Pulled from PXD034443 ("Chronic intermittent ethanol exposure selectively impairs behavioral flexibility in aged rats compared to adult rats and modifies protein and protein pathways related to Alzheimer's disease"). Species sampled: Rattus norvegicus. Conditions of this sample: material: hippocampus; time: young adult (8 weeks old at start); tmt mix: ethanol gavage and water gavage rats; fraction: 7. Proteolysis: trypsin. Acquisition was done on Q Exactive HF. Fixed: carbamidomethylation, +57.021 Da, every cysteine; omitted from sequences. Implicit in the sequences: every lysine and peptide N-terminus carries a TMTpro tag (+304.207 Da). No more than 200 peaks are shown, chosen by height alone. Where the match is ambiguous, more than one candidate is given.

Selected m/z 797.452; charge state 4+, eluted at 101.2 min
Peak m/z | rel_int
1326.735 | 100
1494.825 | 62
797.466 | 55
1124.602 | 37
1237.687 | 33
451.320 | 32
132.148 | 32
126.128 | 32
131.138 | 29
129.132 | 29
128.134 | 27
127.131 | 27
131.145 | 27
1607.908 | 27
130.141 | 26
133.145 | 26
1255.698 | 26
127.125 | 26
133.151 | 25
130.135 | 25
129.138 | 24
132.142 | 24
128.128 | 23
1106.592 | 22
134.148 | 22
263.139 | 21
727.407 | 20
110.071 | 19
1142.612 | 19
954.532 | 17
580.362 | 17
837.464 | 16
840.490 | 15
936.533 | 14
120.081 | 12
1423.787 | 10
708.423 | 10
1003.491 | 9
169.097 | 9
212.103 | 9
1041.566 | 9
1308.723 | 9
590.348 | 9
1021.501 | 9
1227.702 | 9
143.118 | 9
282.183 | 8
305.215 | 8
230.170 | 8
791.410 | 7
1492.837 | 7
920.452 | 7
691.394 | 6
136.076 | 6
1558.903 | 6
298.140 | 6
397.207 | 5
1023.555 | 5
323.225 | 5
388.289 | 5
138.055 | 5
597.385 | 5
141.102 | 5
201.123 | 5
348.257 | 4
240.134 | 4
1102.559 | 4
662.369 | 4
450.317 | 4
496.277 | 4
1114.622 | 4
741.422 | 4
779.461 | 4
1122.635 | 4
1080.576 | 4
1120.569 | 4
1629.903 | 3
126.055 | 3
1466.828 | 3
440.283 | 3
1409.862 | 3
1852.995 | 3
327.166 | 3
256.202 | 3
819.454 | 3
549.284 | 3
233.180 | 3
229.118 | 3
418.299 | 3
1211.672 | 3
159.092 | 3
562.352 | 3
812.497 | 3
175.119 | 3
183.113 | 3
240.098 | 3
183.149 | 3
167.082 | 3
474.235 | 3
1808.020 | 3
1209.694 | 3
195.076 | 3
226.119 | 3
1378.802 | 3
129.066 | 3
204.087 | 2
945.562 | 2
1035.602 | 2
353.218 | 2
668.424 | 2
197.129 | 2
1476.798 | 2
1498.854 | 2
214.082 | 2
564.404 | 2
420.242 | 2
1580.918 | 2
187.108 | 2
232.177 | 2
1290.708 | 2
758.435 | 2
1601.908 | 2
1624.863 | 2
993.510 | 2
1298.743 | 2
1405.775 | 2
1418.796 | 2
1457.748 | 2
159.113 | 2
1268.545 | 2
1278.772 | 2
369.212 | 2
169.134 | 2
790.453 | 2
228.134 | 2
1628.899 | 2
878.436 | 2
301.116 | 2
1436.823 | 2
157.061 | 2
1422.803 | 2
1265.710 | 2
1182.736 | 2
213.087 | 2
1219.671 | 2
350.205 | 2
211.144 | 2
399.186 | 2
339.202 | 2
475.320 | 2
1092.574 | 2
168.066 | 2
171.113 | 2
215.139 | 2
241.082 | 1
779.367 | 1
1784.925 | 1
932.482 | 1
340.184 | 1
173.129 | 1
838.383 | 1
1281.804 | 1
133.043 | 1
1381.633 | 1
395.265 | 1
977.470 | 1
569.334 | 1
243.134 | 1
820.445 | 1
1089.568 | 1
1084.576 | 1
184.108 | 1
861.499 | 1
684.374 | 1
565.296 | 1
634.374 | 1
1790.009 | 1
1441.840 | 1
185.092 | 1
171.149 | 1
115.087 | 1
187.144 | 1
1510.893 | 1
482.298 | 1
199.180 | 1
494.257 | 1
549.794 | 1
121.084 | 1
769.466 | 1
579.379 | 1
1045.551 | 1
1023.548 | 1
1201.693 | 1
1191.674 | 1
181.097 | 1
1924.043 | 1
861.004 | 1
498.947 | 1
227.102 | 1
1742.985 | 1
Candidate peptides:
1. AVDHINSTIAPALISSGLSVVEQEK (confidence 99%)
Share of listed intensity explained: 72%
Taxon: Rattus norvegicus
Measured neutral mass: 3185.779 Da
Marked peaks:
mz,ion
110.071,H immonium
126.128,tag reporter
127.125,tag reporter
127.131,tag reporter
128.128,tag reporter
128.134,tag reporter
129.132,tag reporter
129.138,tag reporter
130.135,tag reporter
130.141,tag reporter
131.138,tag reporter
131.145,tag reporter
132.142,tag reporter
132.148,tag reporter
133.145,tag reporter
133.151,tag reporter
134.148,tag reporter
141.102,int AP-28
143.118,int GL-28
159.113,int SV-28
169.097,int AP
171.113,int GL
173.129,int IS-28
183.113,int IS-18
187.108,int SV
187.144,int TI-28
197.129,int TI-18
201.123,int IS
215.139,int TI
228.134,int IN
229.118,int VE
240.134,int APA
282.183,int IAP
305.215,intact tag
348.257,a1
353.218,int IAPA
395.265,int PALI
451.320,y1
475.320,b2
482.298,int PALIS
562.352,a3
569.334,int PALISS
580.362,y2
590.348,b3
691.394,y3-17
708.423,y3
727.407,b4
790.453,y12^2
812.497,a5
819.454,y4-18
820.445,y4-17
837.464,y4
840.490,b5
861.004,b14^2
861.499,b14^2 M+1
936.533,y5
954.532,b6
1023.555,b7-18
1035.602,y6
1041.566,b7
1114.622,a8
1122.635,y7
1124.602,b8-18
1142.612,b8
1227.702,a9
1237.687,b9-18
1255.698,b9
1290.708,y22-17^2
1298.743,a10
1308.723,b10-18
1326.735,b10
1405.775,b11-18
1423.787,b11
1466.828,a12
1494.825,b12
1607.908,b13
1790.009,b15-18
1808.020,b15